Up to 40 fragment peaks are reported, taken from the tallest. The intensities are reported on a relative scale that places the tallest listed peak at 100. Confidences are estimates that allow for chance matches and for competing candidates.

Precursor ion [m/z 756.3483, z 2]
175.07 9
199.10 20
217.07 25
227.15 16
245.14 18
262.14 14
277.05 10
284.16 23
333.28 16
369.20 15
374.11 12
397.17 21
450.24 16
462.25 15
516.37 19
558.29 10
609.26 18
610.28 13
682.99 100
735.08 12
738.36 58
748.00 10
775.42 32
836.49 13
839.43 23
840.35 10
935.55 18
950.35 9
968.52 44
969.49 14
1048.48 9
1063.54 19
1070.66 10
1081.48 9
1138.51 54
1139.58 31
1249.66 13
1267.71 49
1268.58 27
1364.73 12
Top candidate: FPEGIETEFEADK
Reliability: almost certain, 99%
Calculated mass: 1510.6828 Da
Share of listed intensity explained: 72%
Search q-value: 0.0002
Measured neutral mass: 1510.682 Da
Labelled peaks: y2 262.14, y3 333.28, y4 462.25, y5 609.26, y6 738.36, y7 839.43, y8 968.52, y9 1081.48, y10 1138.51, y11 1267.71, y12 1364.73, y12++ 682.99, b2 245.14, b3 374.11, y8-H2O 950.35, y9-H2O 1063.54, y11-H2O 1249.66, b2-H2O 227.15, a2 217.07, a5 516.37, y7 iso1 840.35, y8 iso1 969.49, y10 iso1 1139.58, y11 iso1 1268.58

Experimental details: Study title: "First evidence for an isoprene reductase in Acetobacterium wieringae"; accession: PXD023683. Conditions of this sample: organism: enrichment culture (Acetobacterium wieringae and Comamonas sp.); material: cells; medium: H2/bicarbonate minimal medium; treatment: isoprene; time: 10 days. The digest was prepared with trypsin. MS/MS on Orbitrap Fusion Lumos, fragmentation by HCD. Fragments were measured at unit resolution, so match them within 0.5 m/z.